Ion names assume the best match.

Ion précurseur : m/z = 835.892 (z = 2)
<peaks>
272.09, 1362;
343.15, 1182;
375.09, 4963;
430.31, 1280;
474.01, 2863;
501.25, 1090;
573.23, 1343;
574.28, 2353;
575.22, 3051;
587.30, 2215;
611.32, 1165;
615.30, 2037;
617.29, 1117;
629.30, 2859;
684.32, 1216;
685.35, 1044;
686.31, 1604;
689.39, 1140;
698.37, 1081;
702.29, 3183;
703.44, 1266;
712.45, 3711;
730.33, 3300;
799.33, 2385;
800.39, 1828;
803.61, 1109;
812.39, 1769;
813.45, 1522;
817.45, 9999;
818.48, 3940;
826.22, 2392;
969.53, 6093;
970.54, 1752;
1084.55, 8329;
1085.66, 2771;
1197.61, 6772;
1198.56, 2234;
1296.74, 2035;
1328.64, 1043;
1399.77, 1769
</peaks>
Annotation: 272.09: y2, 343.15: y3, 375.09: b3, 430.31: y4, 501.25: y5, 587.30: b5, 615.30: y6, 684.32: b6-H2O, 689.39: y13-H2O^2, 698.37: y13^2, 702.29: b6, 703.44: b6 13C, 812.39: b7-H2O, 969.53: y9, 970.54: y9 13C, 1084.55: y10, 1085.66: y10 13C, 1197.61: y11, 1198.56: y11 13C, 1296.74: y12, 1328.64: b12, 1399.77: b13
Shortlist:
* C[Carbamidomethyl]DVVLDQPENASAPR, confident
Molecular formula: C68H111N21O26S; Calculated monoisotopic mass: 1669.7730 Da; Share of listed intensity explained: 54%; Cleavages seen: 10 of 14; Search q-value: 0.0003; Source protein: Uncharacterized protein YwdI (ywdI, P39617); Residues: 39-53; Measured neutral mass: 1669.769 Da; Residues the ladder does not order: C1-D2, Q7-E9, P14-R15

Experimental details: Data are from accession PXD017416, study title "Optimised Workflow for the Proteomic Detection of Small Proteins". Material from Bacillus subtilis subsp. subtilis str. 168 was analysed. The sample: strain: 168 trp+; material: cells (intracellular proteins); extract: Arg-C digest; method: LTQ Orbitrap Elite, CID. Frag. method: CID. Fragment masses are of low resolution, good to about 0.5 m/z.